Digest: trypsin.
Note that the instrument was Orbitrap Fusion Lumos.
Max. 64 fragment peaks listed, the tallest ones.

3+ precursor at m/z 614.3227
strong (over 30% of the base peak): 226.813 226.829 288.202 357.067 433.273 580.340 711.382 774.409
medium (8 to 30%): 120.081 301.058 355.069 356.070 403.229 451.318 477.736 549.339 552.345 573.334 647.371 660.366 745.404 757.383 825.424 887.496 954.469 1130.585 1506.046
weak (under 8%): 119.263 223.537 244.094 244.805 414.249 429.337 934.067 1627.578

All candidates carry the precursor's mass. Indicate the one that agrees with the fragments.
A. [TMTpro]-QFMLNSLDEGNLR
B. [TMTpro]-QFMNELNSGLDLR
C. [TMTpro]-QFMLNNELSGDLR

B = [TMTpro]-QFMNELNSGLDLR.

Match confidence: high, 99%
Peak annotations:
120.08  imm(F)
244.09  internal NE
288.20  y2
403.23  y3
433.27  b1
552.35  a2
573.33  y5
580.34  b2
660.37  y6
711.38  b3
757.38  y7-17
774.41  y7
825.42  b4
887.50  y8
954.47  b5
1130.59  y10